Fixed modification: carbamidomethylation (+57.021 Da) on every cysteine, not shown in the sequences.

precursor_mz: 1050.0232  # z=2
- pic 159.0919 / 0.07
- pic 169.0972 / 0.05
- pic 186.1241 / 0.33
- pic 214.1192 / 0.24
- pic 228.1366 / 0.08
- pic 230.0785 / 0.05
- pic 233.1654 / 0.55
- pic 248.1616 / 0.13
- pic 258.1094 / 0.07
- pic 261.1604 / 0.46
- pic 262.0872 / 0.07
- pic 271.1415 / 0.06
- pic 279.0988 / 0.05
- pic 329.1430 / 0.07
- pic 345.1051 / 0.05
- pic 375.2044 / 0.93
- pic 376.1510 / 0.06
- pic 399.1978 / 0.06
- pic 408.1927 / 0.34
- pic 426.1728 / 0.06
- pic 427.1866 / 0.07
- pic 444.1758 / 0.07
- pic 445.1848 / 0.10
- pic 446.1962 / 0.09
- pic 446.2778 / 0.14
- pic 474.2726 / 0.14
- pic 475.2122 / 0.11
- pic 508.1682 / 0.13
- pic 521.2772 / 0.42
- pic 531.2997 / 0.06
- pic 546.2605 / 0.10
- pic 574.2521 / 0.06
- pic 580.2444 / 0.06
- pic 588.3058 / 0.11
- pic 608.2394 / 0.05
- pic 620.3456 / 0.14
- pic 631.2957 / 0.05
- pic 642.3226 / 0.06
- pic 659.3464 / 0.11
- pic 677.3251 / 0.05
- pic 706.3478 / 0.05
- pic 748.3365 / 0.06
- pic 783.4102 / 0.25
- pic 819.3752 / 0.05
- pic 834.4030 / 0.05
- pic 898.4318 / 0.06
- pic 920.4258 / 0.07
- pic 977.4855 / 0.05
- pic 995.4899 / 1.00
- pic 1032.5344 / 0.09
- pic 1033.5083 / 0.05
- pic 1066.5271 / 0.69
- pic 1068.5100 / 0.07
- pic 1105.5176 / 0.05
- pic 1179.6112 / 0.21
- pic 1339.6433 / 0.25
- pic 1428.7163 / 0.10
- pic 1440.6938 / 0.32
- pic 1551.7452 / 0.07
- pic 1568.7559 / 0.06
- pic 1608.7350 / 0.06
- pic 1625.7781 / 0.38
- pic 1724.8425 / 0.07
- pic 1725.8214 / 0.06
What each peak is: 995.4899 (y8); 375.2044 (b3); 1066.5271 (y9); 233.1654 (a2); 261.1604 (b2); 521.2772 (y4); 1625.7781 (y14); 408.1927 (y3); 186.1241 (internal NV-CO); 1440.6938 (y12); 1339.6433 (y11); 783.4102 (y6); 214.1192 (internal NV); 1179.6112 (y10); 620.3456 (y5); 474.2726 (b4); 446.2778 (a4); 248.1616 (y2); 588.3058 (internal PDYVL); 228.1366 (internal IN); 262.0872 (internal TC); 920.4258 (b8); 1724.8425 (y15); 271.1415 (internal NVG); 1608.7350 (y14-NH3); 1568.7559 (y13); 376.1510 (internal PDY); 531.2997 (b5); 642.3226 (b6-NH3); 898.4318 (y7); 399.1978 (internal NVGQ); 748.3365 (internal PDYVLC); 169.0972 (internal AP); 1033.5083 (b9); 977.4855 (y8-H2O); 279.0988 (internal DY)
Candidate: FINVGQTCIAPDYVLCTK
Confidence: 0.99
Molecular formula: C93H147N23O28S2
Calculated monoisotopic mass: 2098.0227 Da
From protein: Aldehyde dehydrogenase domain-containing protein (692988, A0A8R2M378)
Organism: Bombyx mori
Observed mass: 2098.032 Da
Order not shown by the fragments: F1-I2, T17-K18

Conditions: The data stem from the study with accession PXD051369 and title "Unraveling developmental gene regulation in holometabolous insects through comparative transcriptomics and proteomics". Organism of origin: Bombyx mori. The sample: material: whole animal; time: pupa, day 3 post-pupation; stage: pupa. Proteolysis was carried out with trypsin. The instrument was Orbitrap Exploris 480, and the fragmentation method was HCD.